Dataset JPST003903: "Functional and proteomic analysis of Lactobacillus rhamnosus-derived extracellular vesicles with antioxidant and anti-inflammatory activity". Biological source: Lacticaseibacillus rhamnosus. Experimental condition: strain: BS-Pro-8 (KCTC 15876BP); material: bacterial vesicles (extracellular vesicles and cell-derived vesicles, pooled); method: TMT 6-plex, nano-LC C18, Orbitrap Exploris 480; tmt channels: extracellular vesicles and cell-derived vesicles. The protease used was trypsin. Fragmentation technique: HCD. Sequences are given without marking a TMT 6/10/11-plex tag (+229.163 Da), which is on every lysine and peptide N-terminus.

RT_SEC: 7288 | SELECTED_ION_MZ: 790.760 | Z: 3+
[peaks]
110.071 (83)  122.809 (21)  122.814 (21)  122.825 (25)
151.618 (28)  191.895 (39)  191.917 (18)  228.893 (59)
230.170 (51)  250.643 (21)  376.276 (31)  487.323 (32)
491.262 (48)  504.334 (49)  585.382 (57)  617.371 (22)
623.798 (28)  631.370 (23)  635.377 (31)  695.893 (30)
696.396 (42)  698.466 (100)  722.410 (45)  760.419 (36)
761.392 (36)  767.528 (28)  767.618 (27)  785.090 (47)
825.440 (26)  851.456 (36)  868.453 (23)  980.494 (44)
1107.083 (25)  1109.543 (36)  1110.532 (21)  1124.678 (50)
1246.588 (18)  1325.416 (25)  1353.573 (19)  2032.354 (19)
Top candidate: ILEIPLTDHEEESMQK (confidence 0.99)
PTMs: only the fixed ones
Theoretical neutral mass: 2369.2554 Da
Observed mass: 2369.258 Da
Peptide ends: one end was not made by the enzyme
Annotation: y_1 at 376.276, y_2 at 504.334, y_3 at 635.377, y_4 at 722.410, y_5 at 851.456, y_6 at 980.494, y_7 at 1109.543, y_8 at 1246.588, y_8^2 at 623.798, b_3 at 585.382, b_4 at 698.466, b_8 at 1124.678, b_9^2 at 631.370, b_10^2 at 695.893, b_11^2 at 760.419, b_13^2 at 868.453, precursor-NH3^3 at 785.090, immonium H at 110.071, intact tag at 230.170, b_10^2 M+1 at 696.396